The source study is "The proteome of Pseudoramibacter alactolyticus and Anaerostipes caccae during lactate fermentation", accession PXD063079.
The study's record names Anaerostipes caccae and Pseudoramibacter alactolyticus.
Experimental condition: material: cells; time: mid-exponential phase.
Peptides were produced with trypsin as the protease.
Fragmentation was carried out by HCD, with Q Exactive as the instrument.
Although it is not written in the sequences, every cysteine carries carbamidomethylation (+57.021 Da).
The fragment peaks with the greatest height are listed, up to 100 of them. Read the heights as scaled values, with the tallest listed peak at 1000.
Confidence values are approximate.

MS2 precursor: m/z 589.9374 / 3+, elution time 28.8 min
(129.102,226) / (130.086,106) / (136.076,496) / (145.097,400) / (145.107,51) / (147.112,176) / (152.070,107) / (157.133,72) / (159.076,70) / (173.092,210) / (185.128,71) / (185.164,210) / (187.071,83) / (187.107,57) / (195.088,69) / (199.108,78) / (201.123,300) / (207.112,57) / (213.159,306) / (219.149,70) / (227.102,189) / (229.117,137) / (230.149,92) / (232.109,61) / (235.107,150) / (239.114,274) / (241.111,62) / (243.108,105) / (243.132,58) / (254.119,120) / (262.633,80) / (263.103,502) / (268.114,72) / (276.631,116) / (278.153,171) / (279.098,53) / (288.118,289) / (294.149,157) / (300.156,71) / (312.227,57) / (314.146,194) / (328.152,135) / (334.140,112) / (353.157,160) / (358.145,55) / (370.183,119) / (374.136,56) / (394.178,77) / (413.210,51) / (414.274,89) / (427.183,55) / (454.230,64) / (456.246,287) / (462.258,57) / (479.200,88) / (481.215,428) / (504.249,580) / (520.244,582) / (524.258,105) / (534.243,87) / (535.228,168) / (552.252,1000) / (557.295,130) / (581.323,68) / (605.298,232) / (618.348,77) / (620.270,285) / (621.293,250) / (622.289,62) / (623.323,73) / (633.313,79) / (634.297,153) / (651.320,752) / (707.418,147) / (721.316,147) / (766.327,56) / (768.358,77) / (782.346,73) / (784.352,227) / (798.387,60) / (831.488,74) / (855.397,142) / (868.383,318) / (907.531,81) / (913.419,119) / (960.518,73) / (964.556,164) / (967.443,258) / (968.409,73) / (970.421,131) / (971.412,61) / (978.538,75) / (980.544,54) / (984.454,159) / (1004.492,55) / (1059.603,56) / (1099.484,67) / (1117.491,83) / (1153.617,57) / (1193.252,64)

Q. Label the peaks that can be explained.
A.
| m/z | ion |
|---|---|
| 129.102 | y1-H2O |
| 130.086 | y1-NH3 |
| 136.076 | imm Y |
| 147.112 | y1 |
| 159.076 | internal DA-CO |
| 187.071 | internal DA |
| 199.108 | internal TP |
| 207.112 | internal AY-CO |
| 227.102 | internal PE |
| 230.149 | y2-CH4SO |
| 232.109 | b4-H2O++ |
| 235.107 | internal AY |
| 239.114 | b2 |
| 241.111 | b4++ |
| 243.108 | internal NQ |
| 263.103 | internal FD |
| 268.114 | b5-NH3++ |
| 276.631 | b5++ |
| 294.149 | y2 |
| 314.146 | internal NQA |
| 328.152 | internal TPE |
| 334.140 | internal FDA |
| 353.157 | b3 |
| 374.136 | internal PEM(+15.99) |
| 456.246 | y4-CH4SO |
| 481.215 | b4 |
| 520.244 | y4 |
| 524.258 | a5 |
| 534.243 | b5-H2O |
| 535.228 | b5-NH3 |
| 552.252 | b5 |
| 557.295 | y5-CH4SO |
| 621.293 | y5 |
| 623.323 | a6 |
| 633.313 | b6-H2O |
| 634.297 | b6-NH3 |
| 651.320 | b6 |
| 784.352 | y6 |
| 798.387 | b7 |
| 855.397 | y7 |
| 913.419 | b8 |
| 970.421 | y8 |
| 984.454 | b9 |
| 1099.484 | y9-H2O |
| 1117.491 | y9 |

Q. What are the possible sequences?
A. THNQAVFDAYTPEM(+15.99)K (0.99)